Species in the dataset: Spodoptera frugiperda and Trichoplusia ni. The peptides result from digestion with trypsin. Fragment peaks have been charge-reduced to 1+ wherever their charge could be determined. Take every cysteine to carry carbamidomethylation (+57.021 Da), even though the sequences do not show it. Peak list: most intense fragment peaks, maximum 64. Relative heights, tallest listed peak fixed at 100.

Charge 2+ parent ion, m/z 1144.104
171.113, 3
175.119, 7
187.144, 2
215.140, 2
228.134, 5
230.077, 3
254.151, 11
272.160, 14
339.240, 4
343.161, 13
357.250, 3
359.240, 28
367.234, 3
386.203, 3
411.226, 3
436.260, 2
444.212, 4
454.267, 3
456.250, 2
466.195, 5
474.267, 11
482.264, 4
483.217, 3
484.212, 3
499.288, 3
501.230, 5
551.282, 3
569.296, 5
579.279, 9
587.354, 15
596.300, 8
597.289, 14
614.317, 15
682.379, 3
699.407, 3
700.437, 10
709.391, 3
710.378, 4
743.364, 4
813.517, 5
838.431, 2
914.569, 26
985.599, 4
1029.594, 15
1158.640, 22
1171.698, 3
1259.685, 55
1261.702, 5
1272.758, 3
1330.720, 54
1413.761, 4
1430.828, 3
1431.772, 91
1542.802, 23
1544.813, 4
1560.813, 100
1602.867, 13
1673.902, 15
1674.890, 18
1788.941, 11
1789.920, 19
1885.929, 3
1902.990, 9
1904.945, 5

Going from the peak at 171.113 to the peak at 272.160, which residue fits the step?
That is a gap of 101.047, so it matches threonine (T) (residue mass 101.048).

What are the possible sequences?
IGTLNDIETATEDTLIIDALR (very strong)

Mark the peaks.
175.119 -> y1; 359.240 -> y3; 474.267 -> y4; 587.354 -> y5; 700.437 -> y6; 813.517 -> y7; 914.569 -> y8; 1029.594 -> y9; 1158.640 -> y10; 1259.685 -> y11; 1330.720 -> y12; 1431.772 -> y13; 1560.813 -> y14; 1673.902 -> y15; 171.113 -> b2; 272.160 -> b3; 499.288 -> b5; 614.317 -> b6; 1413.761 -> y13-H2O; 1542.802 -> y14-H2O; 1885.929 -> y17-NH3; 254.151 -> b3-H2O; 367.234 -> b4-H2O; 482.264 -> b5-NH3; 596.300 -> b6-H2O; 597.289 -> b6-NH3; 709.391 -> b7-H2O; 710.378 -> b7-NH3; 838.431 -> b8-H2O; 187.144 -> internal TL-CO; 215.140 -> internal TL; 228.134 -> internal LN; 230.077 -> internal ND; 343.161 -> internal LND; 386.203 -> internal GTLN; 444.212 -> internal TLND; 456.250 -> internal LNDI

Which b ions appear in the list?
b2, b3, b5 and b6.

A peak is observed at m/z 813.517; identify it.
The peak at m/z 813.517 comes from y7, that is, the last 7 residues (LIIDALR), charge 1+.

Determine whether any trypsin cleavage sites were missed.
None present.